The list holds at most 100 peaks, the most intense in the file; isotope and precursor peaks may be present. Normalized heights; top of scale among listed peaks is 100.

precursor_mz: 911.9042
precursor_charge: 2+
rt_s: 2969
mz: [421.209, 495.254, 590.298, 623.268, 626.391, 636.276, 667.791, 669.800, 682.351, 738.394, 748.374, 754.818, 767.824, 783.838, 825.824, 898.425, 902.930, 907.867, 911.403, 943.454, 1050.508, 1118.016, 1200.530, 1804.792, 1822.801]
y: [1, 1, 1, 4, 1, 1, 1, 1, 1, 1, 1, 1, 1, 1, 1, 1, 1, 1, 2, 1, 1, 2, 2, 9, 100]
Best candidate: EKYDSPC[+57.0215]GYLDYQGK
P(correct): 60%
Lower-ranked matches: none close
Precursor neutral mass: 1821.794 Da
Interpreted peaks:
- 421.209: b3
- 495.254: y4
- 623.268: b5
- 943.454: y8
- 1200.530: y10
- 1822.801: prec

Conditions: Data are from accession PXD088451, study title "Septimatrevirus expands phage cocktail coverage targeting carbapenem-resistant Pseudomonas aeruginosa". Proteolysis was carried out with trypsin. Run on timsTOF HT.